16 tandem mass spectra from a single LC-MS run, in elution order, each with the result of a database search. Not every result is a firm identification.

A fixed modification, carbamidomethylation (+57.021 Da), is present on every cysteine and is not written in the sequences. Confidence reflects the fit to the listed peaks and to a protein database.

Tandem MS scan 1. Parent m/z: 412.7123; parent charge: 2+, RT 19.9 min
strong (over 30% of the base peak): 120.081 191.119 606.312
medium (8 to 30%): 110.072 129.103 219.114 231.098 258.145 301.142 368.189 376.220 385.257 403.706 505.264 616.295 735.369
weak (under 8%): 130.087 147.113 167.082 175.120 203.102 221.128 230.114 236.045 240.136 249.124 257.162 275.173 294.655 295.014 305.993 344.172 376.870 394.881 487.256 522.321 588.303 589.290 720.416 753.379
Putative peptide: AFTETQK (very high)
Marked peaks:
y1: 147.113
y2: 275.173
y3: 376.220
y4: 505.264
y5: 606.312
y6: 753.379
b2: 219.114
y1-H2O: 129.103
y1-NH3: 130.087
y2-H2O: 257.162
y2-NH3: 258.145
y4-H2O: 487.256
y5-H2O: 588.303
y5-NH3: 589.290
y5-H2O++: 294.655
y6-H2O: 735.369
y6-H2O++: 368.189
a2: 191.119
precursor-H2O++: 403.706
internal TE-CO: 203.102
internal FT-CO: 221.128
internal TQ: 230.114
internal TE: 231.098
internal FT: 249.124
F immonium: 120.081

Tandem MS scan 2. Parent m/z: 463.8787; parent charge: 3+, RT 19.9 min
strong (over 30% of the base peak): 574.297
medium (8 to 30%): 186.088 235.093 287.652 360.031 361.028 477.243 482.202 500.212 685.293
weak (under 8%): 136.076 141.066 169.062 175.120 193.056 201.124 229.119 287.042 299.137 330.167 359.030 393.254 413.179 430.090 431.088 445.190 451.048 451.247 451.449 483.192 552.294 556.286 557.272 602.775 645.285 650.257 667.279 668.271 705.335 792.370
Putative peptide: ANPGGSNSMPSQSR (high)
Marked peaks:
y1: 175.120
y4: 477.243
y5: 574.297
y5++: 287.652
y6: 705.335
y7: 792.370
y12++: 602.775
b2: 186.088
b8: 685.293
y5-H2O: 556.286
y5-NH3: 557.272
b2-NH3: 169.062
b8-H2O: 667.279
b8-NH3: 668.271
internal PGGS: 299.137
internal PGGSN: 413.179
internal PGGSNS: 500.212

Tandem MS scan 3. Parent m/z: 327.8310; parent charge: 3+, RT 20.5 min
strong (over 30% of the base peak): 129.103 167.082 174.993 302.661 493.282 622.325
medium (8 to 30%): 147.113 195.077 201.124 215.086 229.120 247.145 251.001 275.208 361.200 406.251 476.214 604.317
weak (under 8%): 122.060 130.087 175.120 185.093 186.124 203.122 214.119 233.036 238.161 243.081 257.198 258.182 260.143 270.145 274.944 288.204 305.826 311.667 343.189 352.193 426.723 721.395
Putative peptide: EMVESMKK (very high)
Marked peaks:
y1: 147.113
y2: 275.208
y3: 406.251
y4: 493.282
y4++: 247.145
y5: 622.325
y5++: 311.667
y6: 721.395
y6++: 361.200
y7++: 426.723
y1-H2O: 129.103
y1-NH3: 130.087
y2-H2O: 257.198
y2-NH3: 258.182
y5-H2O: 604.317
y5-H2O++: 302.661
y6-H2O++: 352.193
b2-H2O: 243.081
internal VE-CO: 201.124
internal VE: 229.120
internal MK: 260.143

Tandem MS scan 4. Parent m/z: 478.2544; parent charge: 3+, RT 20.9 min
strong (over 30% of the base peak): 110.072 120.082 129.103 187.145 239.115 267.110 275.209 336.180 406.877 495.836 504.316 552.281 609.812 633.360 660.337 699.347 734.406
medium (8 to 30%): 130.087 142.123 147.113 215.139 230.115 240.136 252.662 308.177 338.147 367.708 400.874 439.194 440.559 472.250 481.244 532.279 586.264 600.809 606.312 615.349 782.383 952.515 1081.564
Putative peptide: LTHEAFTETQKK (very high)
Marked peaks:
y1: 147.113
y2: 275.209
y4: 504.316
y4++: 252.662
y5: 633.360
y6: 734.406
y6++: 367.708
y8: 952.515
y9: 1081.564
y10++: 609.812
y10+++: 406.877
y11++: 660.337
y11+++: 440.559
b2: 215.139
b4: 481.244
b5: 552.281
b6: 699.347
y1-H2O: 129.103
y1-NH3: 130.087
y5-H2O: 615.349
y5-H2O++: 308.177
y9-H2O++: 532.279
y10-H2O++: 600.809
b7-H2O: 782.383
a2: 187.145
precursor-H2O+++: 472.250
internal TQ: 230.115
internal TH: 239.115
internal HE: 267.110
internal HEA: 338.147
internal THEA: 439.194
H immonium: 110.072
F immonium: 120.082

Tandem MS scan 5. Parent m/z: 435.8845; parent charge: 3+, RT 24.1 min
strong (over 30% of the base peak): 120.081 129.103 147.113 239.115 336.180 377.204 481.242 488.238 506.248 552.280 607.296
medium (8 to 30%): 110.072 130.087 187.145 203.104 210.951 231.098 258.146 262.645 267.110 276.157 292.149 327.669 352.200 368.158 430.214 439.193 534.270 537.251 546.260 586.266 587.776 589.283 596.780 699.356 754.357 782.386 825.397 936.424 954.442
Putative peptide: LTHEAFTETQ(deam)K (very high)
Marked peaks:
y1: 147.113
y2: 276.157
y3: 377.204
y4: 506.248
y5: 607.296
y6: 754.357
y7: 825.397
y8: 954.442
y9++: 546.260
y10++: 596.780
b3: 352.200
b4: 481.242
b5: 552.280
b6: 699.356
y1-H2O: 129.103
y1-NH3: 130.087
y2-H2O: 258.146
y4-H2O: 488.238
y5-H2O: 589.283
y9-H2O++: 537.251
y10-H2O++: 587.776
b5-H2O: 534.270
b7-H2O: 782.386
a2: 187.145
internal TE-CO: 203.104
internal TE: 231.098
internal TH: 239.115
internal HE: 267.110
internal THE: 368.158
internal THEA: 439.193
H immonium: 110.072
F immonium: 120.081

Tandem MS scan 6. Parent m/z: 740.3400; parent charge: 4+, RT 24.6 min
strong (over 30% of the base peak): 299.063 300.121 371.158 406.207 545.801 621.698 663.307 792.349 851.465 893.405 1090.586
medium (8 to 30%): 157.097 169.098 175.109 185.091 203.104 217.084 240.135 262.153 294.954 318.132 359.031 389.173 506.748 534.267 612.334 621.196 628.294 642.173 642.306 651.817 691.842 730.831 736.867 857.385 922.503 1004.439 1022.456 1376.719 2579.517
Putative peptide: TTPDHAPLSPQSSVASSGSEQ(deam)TEEQGSSR (low) or TTPDHAPLSPQ(deam)SSVASSGSEQTEEQGSSR (very low) or TTPDHAPLSPQSSVASSGSEQTEEQGSSR selected as M+1 (very low)
Marked peaks (top candidate):
y2: 262.153
y4: 406.207
y5: 534.267
y6: 663.307
y7: 792.349
y8: 893.405
y9: 1022.456
b2: 203.104
y9-H2O: 1004.439
b2-H2O: 185.091
b15-NH3++: 736.867
a2: 175.109

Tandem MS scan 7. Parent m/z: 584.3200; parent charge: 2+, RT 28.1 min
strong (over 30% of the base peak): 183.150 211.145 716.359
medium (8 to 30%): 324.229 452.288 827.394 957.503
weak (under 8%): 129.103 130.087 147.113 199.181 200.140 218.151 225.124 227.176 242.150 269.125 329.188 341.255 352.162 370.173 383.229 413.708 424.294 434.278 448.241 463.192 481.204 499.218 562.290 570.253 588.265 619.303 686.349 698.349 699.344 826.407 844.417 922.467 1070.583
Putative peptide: PLLQPGNTEAK (high)
Marked peaks:
y1: 147.113
y2: 218.151
y4: 448.241
y5: 562.290
y6: 619.303
y7: 716.359
y8: 844.417
y9: 957.503
y10: 1070.583
b2: 211.145
b3: 324.229
b4: 452.288
y1-H2O: 129.103
y1-NH3: 130.087
y2-H2O: 200.140
y7-H2O: 698.349
y8-H2O: 826.407
y8-NH3: 827.394
y8-H2O++: 413.708
b4-H2O: 434.278
a2: 183.150
a4: 424.294
internal LL-CO: 199.181
internal LL: 227.176
internal LQ: 242.150
internal PGN: 269.125
internal PGNT: 370.173
internal PGNTE: 499.218
internal PGNTEA: 570.253

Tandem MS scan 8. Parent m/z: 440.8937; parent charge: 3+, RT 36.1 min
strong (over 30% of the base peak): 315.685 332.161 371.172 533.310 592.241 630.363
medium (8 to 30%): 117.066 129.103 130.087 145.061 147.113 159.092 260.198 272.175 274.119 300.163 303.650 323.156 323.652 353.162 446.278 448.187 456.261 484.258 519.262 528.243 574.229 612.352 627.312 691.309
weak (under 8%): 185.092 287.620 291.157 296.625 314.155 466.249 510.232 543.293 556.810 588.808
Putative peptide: GSGM(ox)KDVPSWLK (very high)
Marked peaks:
y1: 147.113
y2: 260.198
y3: 446.278
y4: 533.310
y5: 630.363
y5++: 315.685
y10++: 588.808
b2: 145.061
b6: 592.241
b6++: 296.625
b7: 691.309
y1-H2O: 129.103
y1-NH3: 130.087
y5-H2O: 612.352
y10-CH4SO++: 556.810
b6-CH4SO: 528.243
b6-H2O: 574.229
b6-H2O++: 287.620
b7-CH4SO: 627.312
a2: 117.066
internal PS: 185.092
internal SW: 274.119
internal PSW-H2O: 353.162
internal PSW: 371.172
internal GM(ox)KD: 448.187
internal PSWL: 484.258
W immonium: 159.092

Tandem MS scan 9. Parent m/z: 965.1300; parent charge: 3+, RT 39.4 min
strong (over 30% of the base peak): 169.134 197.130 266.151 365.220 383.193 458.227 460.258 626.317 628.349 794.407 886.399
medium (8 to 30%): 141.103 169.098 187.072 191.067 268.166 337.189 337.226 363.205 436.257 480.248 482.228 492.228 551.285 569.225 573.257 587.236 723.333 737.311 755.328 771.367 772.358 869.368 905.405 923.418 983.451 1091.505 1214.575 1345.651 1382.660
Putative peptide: DPPAVENYPPPPAPAPTDGSEPAPAPVADG (high)
Marked peaks:
y2: 191.067
y5: 458.227
y7: 626.317
y9: 794.407
b5: 480.248
b7: 723.333
b8: 886.399
b9: 983.451
b13: 1345.651
b8-NH3: 869.368
internal PPA: 266.151
internal PAV: 268.166
internal PAPA: 337.189
internal PPPA: 363.205
internal PPAV: 365.220
internal PVAD: 383.193
internal PAPVA: 436.257
internal PPPPA: 460.258
internal PAPTD: 482.228
internal PAPVAD: 551.285
internal PTDGSE: 587.236

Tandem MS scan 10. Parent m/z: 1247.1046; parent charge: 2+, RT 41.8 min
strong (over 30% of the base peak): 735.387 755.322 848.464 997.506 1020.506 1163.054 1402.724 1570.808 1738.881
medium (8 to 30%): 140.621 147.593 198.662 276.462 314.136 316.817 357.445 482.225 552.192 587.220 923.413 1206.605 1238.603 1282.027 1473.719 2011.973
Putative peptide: PAPTDGSEPAPAPVADGDIPSQFTR (high)
Marked peaks:
y6: 735.387
y7: 848.464
y9: 1020.506
y17: 1738.881
y20: 2011.973
y23++: 1163.054
b5: 482.225
b8: 755.322
b10: 923.413
internal PTD: 314.136

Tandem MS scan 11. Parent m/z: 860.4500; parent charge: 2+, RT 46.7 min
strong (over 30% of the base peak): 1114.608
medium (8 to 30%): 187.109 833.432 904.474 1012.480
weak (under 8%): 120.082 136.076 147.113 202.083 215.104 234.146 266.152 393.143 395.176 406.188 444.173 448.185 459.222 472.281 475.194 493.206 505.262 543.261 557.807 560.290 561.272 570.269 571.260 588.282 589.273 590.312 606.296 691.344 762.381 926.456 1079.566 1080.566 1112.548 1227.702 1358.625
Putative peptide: FGSNSLPIAGSVGMGVAR (high)
Marked peaks:
y6: 590.312
y9: 833.432
y10: 904.474
y12: 1114.608
y12++: 557.807
y13: 1227.702
b5: 493.206
b6: 606.296
b5-H2O: 475.194
b6-H2O: 588.282
b6-NH3: 589.273
internal SV: 187.109
internal SN: 202.083
F immonium: 120.082

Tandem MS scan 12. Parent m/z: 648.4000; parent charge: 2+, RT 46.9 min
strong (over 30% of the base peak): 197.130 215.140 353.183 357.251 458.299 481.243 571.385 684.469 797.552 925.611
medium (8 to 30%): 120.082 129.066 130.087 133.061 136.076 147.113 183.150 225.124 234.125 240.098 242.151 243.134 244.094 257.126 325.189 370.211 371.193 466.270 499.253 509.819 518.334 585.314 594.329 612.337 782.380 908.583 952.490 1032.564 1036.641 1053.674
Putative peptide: ELQQIIITPIK (high)
Marked peaks:
y1: 147.113
y3: 357.251
y4: 458.299
y5: 571.385
y6: 684.469
y7: 797.552
y8: 925.611
y9: 1053.674
b2: 243.134
b3: 371.193
b4: 499.253
b5: 612.337
y1-NH3: 130.087
y8-NH3: 908.583
y9-NH3: 1036.641
y9-H2O++: 518.334
b2-H2O: 225.124
b3-H2O: 353.183
b4-H2O: 481.243
b5-H2O: 594.329
a2: 215.140
internal LQ: 242.151
internal QQ: 257.126
internal LQQ: 370.211

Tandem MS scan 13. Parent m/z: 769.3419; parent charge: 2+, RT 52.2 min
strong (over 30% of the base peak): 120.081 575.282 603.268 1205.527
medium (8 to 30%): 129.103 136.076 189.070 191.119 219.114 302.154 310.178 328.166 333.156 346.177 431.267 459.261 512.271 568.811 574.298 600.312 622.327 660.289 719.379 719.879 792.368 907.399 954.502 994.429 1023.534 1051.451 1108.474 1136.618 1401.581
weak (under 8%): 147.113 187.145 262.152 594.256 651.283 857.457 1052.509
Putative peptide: FANPGGSN(deam)SMPSQSR (high) or FANPGGSNSMPSQ(deam)SR (very low)
Marked peaks (top candidate):
y2: 262.152
y5: 574.298
y7: 792.368
y8: 907.399
y9: 994.429
y10: 1051.451
y11: 1108.474
y12: 1205.527
y12++: 603.268
y13++: 660.289
b2: 219.114
b3: 333.156
y12-H2O++: 594.256
y13-H2O++: 651.283
a2: 191.119
F immonium: 120.081

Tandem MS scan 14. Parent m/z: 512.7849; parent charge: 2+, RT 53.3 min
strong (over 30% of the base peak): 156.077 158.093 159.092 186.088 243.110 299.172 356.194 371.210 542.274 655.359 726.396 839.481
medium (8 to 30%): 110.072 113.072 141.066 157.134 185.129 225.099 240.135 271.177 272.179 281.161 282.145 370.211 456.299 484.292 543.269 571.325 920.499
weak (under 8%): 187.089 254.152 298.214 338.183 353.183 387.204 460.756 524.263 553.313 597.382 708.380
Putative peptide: NALALWLSH (very high)
Marked peaks:
y1: 156.077
y2: 243.110
y3: 356.194
y4: 542.274
y5: 655.359
y6: 726.396
y7: 839.481
b2: 186.088
b3: 299.172
b4: 370.211
y2-H2O: 225.099
y3-H2O: 338.183
y4-H2O: 524.263
y6-H2O: 708.380
b3-H2O: 281.161
b3-NH3: 282.145
b4-NH3: 353.183
a2: 158.093
a3: 271.177
internal AL-CO: 157.134
internal AL: 185.129
internal LAL: 298.214
internal ALW: 371.210
internal WLS: 387.204
internal LALW: 484.292
H immonium: 110.072
W immonium: 159.092

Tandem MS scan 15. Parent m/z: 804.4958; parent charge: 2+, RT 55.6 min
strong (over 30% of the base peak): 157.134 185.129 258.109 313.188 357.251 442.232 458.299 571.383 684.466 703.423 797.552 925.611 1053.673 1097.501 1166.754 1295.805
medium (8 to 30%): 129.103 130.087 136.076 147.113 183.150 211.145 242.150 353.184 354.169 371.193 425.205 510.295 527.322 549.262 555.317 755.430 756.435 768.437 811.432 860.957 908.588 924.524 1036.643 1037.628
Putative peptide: ALQELQQIIITPIK (very high)
Marked peaks:
y1: 147.113
y3: 357.251
y4: 458.299
y5: 571.383
y6: 684.466
y7: 797.552
y8: 925.611
y9: 1053.673
y10: 1166.754
y11: 1295.805
b2: 185.129
b3: 313.188
b4: 442.232
b5: 555.317
b7: 811.432
b8: 924.524
y1-H2O: 129.103
y1-NH3: 130.087
y8-NH3: 908.588
y9-NH3: 1036.643
y12-H2O++: 703.423
b4-NH3: 425.205
a2: 157.134
a5: 527.322
internal PI-CO: 183.150
internal PI: 211.145
internal LQ: 242.150
internal QE: 258.109
internal LQE-H2O: 353.184
internal LQE: 371.193

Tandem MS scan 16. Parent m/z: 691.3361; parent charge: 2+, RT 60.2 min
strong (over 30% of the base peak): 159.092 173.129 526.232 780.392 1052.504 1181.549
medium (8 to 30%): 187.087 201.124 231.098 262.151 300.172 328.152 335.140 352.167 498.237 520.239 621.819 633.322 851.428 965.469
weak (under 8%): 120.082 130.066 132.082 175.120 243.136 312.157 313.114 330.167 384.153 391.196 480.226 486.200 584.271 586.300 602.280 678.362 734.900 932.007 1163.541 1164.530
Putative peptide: SIESNAFIEESR (very high)
Marked peaks:
y1: 175.120
y2: 262.151
y3: 391.196
y4: 520.239
y5: 633.322
y6: 780.392
y7: 851.428
y8: 965.469
y9: 1052.504
y10: 1181.549
b2: 201.124
b3: 330.167
b6: 602.280
y10-H2O: 1163.541
y10-NH3: 1164.530
b3-H2O: 312.157
b6-H2O: 584.271
a2: 173.129
internal IE: 243.136
F immonium: 120.082

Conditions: Species of origin: Homo sapiens. Ion dissociation was performed by HCD.